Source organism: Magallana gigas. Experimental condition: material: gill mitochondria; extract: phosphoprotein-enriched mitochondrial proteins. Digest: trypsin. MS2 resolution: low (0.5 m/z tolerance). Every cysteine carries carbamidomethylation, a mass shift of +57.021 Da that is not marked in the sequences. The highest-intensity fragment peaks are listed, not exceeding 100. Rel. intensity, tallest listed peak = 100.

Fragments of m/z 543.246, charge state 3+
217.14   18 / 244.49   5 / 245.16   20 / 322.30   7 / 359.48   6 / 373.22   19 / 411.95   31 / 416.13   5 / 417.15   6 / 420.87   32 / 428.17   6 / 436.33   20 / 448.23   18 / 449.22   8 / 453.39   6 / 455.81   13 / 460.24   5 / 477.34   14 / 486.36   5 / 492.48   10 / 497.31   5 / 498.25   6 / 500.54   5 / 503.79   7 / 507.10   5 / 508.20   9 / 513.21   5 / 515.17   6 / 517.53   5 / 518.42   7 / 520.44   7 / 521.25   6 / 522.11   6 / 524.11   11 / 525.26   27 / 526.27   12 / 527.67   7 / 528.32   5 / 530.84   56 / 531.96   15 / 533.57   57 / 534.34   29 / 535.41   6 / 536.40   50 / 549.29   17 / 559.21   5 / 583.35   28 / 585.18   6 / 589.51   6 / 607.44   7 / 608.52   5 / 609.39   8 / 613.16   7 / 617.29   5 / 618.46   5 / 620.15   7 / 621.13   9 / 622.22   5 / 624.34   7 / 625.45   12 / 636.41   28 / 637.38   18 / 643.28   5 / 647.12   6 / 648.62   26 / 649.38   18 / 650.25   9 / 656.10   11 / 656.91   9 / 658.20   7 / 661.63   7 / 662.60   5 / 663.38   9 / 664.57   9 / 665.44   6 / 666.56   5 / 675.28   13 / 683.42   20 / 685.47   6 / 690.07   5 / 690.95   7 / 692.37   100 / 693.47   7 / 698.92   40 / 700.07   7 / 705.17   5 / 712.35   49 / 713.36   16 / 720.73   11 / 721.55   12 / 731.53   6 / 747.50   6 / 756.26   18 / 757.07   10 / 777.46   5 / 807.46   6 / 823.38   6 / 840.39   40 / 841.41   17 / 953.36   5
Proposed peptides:
* DESMVICWHPEPK (0.99)
Formula: C71H106N18O22S2; Share of listed intensity explained: 21%; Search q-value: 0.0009; Stretches of unproven order: D1-E2, S3-M4, C7-W8, H9-P10, E11-K13
Peak identities: a2 = 217.14; b2 = 245.16; y3 = 373.22; y7^2+ = 477.34; y8^2+ = 533.57; y9^2+ = 583.35; y5 = 607.44; b6 = 675.28; y11^2+ = 692.37; y7 = 953.36